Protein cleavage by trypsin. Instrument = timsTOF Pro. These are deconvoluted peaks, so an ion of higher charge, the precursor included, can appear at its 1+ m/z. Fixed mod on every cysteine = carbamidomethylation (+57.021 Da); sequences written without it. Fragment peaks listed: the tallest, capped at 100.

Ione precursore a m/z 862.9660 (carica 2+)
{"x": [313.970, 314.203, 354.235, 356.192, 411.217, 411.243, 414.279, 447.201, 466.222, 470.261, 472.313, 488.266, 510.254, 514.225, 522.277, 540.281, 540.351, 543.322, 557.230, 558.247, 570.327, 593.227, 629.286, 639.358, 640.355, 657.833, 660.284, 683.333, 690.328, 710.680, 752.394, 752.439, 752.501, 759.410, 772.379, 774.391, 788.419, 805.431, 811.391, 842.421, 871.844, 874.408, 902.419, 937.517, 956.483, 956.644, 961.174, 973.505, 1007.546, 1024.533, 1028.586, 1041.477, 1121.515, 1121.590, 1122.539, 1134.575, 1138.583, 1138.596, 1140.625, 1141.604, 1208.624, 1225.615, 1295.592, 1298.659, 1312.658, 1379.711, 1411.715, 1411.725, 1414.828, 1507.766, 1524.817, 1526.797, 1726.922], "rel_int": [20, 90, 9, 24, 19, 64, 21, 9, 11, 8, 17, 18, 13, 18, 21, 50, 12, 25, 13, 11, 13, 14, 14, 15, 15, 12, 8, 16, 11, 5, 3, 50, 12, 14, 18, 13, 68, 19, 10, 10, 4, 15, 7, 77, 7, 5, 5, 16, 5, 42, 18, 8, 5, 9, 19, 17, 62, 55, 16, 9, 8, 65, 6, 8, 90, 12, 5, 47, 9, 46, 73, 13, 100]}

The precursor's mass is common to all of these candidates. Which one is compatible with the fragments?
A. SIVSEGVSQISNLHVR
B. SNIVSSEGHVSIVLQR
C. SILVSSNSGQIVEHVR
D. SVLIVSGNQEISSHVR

Answer: C
Matched b and y ion counts: 2 for A, 0 for B, 14 for C and 3 for D.

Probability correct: 99%
Fragment ions: 314.20 [b3] | 411.24 [y3] | 470.26 [int(QIVE)] | 522.28 [y4-H2O] | 540.28 [y4] | 639.36 [y5] | 752.44 [y6] | 788.42 [b8] | 937.52 [y8] | 956.48 [b10-NH3] | 973.51 [b10] | 1007.55 [y9-NH3] | 1024.53 [y9] | 1121.59 [y10-NH3] | 1138.60 [y10] | 1208.62 [y11-NH3] | 1225.62 [y11] | 1312.66 [y12] | 1411.73 [y13] | 1507.77 [y14-NH3] | 1524.82 [y14]